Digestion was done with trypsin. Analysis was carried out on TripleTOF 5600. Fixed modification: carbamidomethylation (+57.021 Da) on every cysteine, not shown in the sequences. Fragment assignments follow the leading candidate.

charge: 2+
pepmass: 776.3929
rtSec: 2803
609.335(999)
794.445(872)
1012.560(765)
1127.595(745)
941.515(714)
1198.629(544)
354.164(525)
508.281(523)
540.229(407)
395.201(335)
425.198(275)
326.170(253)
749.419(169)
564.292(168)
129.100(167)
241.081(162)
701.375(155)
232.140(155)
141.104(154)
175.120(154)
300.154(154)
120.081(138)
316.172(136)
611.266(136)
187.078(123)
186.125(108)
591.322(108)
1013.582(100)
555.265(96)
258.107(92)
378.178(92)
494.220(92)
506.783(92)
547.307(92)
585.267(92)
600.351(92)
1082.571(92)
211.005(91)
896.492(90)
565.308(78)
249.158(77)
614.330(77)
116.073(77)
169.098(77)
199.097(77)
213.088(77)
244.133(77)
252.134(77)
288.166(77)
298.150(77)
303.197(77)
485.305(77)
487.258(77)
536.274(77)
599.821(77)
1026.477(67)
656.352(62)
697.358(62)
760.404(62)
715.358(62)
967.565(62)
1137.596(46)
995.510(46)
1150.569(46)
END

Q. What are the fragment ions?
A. 175.120: y(1)+ | 232.140: y(2)+ | 395.201: y(3)+ | 508.281: y(4)+ | 609.335: y(5)+ | 555.265: b(4)+ | 378.178: y(3)-NH3+ | 591.322: y(5)-H2O+ | 1026.477: b(9)-H2O+ | 252.134: internal PGP | 120.081: Imm-F

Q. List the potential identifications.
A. (+42.01)-MQRPGPFSTLYGR
Estimated probability: 98%